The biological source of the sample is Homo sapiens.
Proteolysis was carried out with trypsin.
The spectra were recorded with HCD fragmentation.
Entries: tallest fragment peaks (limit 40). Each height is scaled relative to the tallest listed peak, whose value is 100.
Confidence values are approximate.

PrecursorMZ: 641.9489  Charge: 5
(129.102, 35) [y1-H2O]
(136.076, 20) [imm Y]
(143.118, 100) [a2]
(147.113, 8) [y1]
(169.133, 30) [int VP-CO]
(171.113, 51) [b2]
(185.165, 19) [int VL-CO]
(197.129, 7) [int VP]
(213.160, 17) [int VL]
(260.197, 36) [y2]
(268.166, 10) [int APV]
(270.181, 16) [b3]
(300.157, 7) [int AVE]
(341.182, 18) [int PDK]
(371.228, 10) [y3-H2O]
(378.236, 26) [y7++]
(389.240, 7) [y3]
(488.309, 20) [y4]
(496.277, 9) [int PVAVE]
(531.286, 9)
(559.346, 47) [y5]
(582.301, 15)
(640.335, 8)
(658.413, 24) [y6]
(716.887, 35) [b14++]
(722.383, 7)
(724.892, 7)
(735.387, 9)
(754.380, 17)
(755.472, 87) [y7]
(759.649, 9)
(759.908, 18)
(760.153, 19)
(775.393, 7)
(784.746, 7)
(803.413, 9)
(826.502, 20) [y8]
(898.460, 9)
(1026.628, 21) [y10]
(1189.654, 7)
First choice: AVVLMSHLGRPDGVPM[Oxidation]PDKYSLAPVAVELK, probability 70%; else AVVLM[Oxidation]SHLGRPDGVPMPDKYSLAPVAVELK, probability 20%
Protein: Phosphoglycerate kinase 2 (PGK2, P07205); Protein positions: 57-86